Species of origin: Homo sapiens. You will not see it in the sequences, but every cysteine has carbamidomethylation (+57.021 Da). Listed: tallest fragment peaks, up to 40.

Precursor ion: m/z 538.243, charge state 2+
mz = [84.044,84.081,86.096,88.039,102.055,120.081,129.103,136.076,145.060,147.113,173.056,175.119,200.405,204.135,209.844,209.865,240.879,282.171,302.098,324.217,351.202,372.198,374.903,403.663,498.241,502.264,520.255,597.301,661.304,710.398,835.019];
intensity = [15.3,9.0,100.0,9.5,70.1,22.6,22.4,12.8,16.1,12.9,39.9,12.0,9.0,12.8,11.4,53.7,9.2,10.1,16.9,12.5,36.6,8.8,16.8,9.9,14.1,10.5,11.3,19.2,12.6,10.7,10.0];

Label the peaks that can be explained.
147.113 y1, 204.135 y2, 351.202 y3, 498.241 y4, 661.304 y5, 173.056 b2, 302.098 b3, 129.103 y1-18, 597.301 y5-64, 710.398 y6-64, 88.039 a1, 145.060 a2, 84.044 Imm-E-18, 84.081 Imm-K-17, 86.096 Imm-L/I, 102.055 Imm-E, 120.081 Imm-F, 136.076 Imm-Y

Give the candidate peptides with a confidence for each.
DGELYM(ox)FGK
Estimated confidence: firm
Other possibilities: none